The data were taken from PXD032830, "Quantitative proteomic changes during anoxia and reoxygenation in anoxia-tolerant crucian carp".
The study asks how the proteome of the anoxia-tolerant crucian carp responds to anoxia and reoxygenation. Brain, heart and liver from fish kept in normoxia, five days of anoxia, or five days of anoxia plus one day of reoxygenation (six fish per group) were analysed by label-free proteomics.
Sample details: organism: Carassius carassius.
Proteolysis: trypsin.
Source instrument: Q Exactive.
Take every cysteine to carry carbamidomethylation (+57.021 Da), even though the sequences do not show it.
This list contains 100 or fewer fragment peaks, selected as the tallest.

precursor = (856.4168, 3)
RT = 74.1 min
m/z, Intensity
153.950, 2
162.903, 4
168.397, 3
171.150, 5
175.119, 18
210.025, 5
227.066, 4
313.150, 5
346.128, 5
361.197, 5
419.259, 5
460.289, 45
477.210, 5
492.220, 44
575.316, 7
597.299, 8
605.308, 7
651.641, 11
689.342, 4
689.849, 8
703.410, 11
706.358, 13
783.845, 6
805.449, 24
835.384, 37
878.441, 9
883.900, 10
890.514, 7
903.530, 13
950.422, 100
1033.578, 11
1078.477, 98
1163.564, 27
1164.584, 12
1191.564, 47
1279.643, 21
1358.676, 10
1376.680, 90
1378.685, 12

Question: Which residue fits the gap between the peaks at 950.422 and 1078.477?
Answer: The gap is 128.055, which matches glutamine (Q), residue mass 128.059.

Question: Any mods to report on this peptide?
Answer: Nope.

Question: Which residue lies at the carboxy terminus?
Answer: R, that is, arginine.

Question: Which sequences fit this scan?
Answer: RYGDLTEDQLPSCESLKDTIAR
P(correct): 99%

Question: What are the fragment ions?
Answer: 950.42 [b8+], 1078.48 [b9+], 1376.68 [y12+], 1191.56 [b10+], 460.29 [y4+], 492.22 [b4+], 835.38 [b7+], 1163.56 [a10+], 1279.64 [y11+], 175.12 [y1+], 903.53 [y8+], 706.36 [b6+], 703.41 [y6+], 1358.68 [y12-H2O+], 575.32 [y5+], 605.31 [b5+], 346.13 [int. TED]

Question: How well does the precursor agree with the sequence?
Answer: Calculation gives m/z 856.4184, hence an error of -1.9 ppm.

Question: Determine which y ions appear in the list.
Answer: y1, y4, y5, y6, y8, y11 and y12.